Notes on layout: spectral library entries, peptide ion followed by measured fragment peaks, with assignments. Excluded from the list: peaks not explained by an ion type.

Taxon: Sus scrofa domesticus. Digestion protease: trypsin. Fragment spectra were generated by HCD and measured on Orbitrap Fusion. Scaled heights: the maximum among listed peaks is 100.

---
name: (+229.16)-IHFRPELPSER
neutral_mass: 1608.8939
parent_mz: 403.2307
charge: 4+
data:
  110.0712: 100  # immonium H
  112.0869: 6  # immonium R-NH3
  120.0808: 21  # immonium F
  158.0923: 13  # y1-NH3
  175.1188: 55  # y1
  199.1073: 7  # int. PE-CO
  227.1023: 7  # int. PE
  230.1700: 83  # intact tag
  240.6600: 6  # b2++
  244.6265: 5  # y4++
  304.1609: 6  # y2
  315.2592: 20  # a1
  343.2541: 32  # b1
  374.1668: 6  # y3-NH3
  383.7314: 13  # b4-NH3++
  391.1933: 36  # y3
  392.2450: 11  # b4++
  440.7724: 5  # b5++
  470.2351: 5  # y4-H2O
  471.2192: 5  # y4-NH3
  480.3125: 16  # b2
  488.2459: 31  # y4
  505.2922: 26  # b6++
  766.4556: 6  # b4-NH3
Estimated confidence: very high, 99%

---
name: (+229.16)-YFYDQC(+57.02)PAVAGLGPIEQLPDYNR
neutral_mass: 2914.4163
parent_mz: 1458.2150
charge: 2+
data:
  136.0753: 5  # immonium Y
  158.0913: 5  # y1-NH3
  175.1187: 25  # y1
  213.0868: 11  # int. PD
  230.1696: 81  # intact tag
  365.2385: 32  # a1
  393.2330: 84  # b1
  435.1987: 10  # y3-NH3
  452.2246: 78  # y3
  512.3065: 19  # a2
  540.3011: 51  # b2
  647.2787: 12  # y5-NH3
  664.3039: 58  # y5
  675.3675: 15  # a3
  703.3650: 15  # b3
  777.3855: 15  # y6
  818.3912: 100  # b4
  905.4462: 10  # y7
  918.4604: 11  # a5
  946.4484: 33  # b5
  1034.4878: 6  # y8
  1078.4844: 23  # a6
  1106.4789: 22  # b6
  1274.5632: 8  # b8
  1275.5581: 9  # b8 M+1
  1301.6379: 8  # y11
  1302.6447: 9  # y11 M+1
  1373.6316: 6  # b9
Estimated confidence: very high, 99%

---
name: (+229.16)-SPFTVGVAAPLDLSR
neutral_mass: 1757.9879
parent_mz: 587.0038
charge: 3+
data:
  120.0806: 21  # immonium F
  158.0922: 10  # y1-NH3
  175.1186: 30  # y1
  228.1339: 9  # int. GVA
  230.1699: 55  # intact tag
  245.1245: 11  # y2-NH3
  262.1510: 11  # y2
  317.2021: 31  # b1
  326.1708: 23  # int. PLD
  350.7026: 12  # y6++
  375.2349: 41  # y3
  490.2621: 18  # y4
  533.3280: 8  # a3
  561.3237: 25  # b3
  603.3456: 14  # y5
  634.3758: 10  # a4
  644.3602: 38  # b4-H2O
  662.3708: 73  # b4
  700.4006: 71  # y6
  761.4391: 19  # b5
  771.4389: 30  # y7
  818.4604: 100  # b6
  842.4737: 39  # y8
  998.5624: 17  # y10
Estimated confidence: very high, 99%